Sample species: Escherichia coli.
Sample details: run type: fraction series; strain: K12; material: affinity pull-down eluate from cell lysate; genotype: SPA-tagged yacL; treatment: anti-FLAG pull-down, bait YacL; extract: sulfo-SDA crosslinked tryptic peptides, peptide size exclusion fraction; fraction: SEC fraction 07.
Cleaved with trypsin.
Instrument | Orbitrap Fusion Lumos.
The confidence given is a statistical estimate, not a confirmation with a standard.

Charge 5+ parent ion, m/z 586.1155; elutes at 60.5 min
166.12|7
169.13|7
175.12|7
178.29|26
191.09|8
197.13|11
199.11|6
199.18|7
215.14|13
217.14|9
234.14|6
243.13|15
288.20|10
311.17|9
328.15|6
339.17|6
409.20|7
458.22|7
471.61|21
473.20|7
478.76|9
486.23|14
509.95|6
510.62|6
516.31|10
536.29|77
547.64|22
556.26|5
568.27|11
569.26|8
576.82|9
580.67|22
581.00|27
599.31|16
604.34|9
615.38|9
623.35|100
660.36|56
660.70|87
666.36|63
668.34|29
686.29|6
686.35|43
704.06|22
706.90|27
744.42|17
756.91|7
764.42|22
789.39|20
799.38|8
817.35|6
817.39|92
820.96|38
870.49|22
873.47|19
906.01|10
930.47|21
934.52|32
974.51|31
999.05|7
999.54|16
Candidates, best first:
1. ERAEISMLEGAVLDIRYGVSRIAYSK	99%
Modified residues: none
Intensity explained: 60%
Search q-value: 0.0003
From protein: Glutathione S-transferase class-mu 26 kDa isozyme (P08515)
Residues: 88-113
Observed mass: 2925.541 Da
Assignments: 623.35: y(17)^3+; 817.39: b(7); 666.36: y(18)^3+; 686.35: b(6); 820.96: y(14)^2+; 934.52: y(17)^2+; 668.34: b(6)-H2O; 581.00: y(15)^3+ iso1; 706.90: y(12)^2+; 764.42: y(13)^2+; 547.64: y(14)^3+; 580.67: y(15)^3+; 704.06: y(19)^3+; 870.49: y(15)^2+; 471.61: y(12)^3+; 930.47: b(8); 789.39: a(7); 599.31: b(5); 999.54: y(18)^2+ iso1; 243.13: int. EI; 486.23: b(4); 215.14: int. EI-CO; 906.01: y(16)^2+; 604.34: y(16)^3+; 799.38: b(7)-H2O; 409.20: b(7)^2+; 999.05: y(18)^2+; 234.14: y(2); 509.95: y(13)^3+; 199.11: y(3)^2+